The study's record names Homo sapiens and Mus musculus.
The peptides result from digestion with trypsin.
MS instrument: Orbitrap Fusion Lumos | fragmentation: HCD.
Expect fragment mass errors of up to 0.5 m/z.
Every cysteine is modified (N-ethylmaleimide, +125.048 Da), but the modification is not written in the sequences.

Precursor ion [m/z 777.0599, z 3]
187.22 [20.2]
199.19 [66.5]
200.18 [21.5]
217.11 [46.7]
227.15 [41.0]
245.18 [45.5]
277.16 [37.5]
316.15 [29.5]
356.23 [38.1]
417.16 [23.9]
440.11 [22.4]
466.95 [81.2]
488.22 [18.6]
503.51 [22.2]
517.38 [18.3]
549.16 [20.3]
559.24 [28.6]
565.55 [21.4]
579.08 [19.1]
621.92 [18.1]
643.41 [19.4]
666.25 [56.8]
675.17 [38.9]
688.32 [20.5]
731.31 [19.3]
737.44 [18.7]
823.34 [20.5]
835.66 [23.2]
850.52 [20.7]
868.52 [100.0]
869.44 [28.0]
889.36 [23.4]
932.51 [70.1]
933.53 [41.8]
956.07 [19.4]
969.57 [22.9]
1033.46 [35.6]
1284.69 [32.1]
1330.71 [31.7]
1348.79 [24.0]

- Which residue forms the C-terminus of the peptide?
  Arginine [R].

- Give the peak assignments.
  199.19 a2 | 227.15 b2 | 356.23 b3 | 466.95 y8^2+ | 488.22 y4 | 503.51 b4 | 517.38 y9^2+ | 559.24 y5 | 666.25 b5 | 675.17 y12^2+ | 688.32 y6 | 731.31 y13-H2O^2+ | 823.34 y15-H2O^2+ | 850.52 b7 | 932.51 y8 | 933.53 y8 iso1 | 1033.46 y9 | 1348.79 y12

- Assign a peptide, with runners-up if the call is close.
  LLEFYLAMPFATPM(ox)EAELAR, probability 99%

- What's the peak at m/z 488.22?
  m/z 488.22 represents y4, namely the last 4 residues (ELAR), charge 1+.

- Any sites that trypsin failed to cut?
  None were missed.

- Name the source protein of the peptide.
  Cancer/testis antigen 1 (CTAG1A, P78358, Homo sapiens), residues 87 to 106.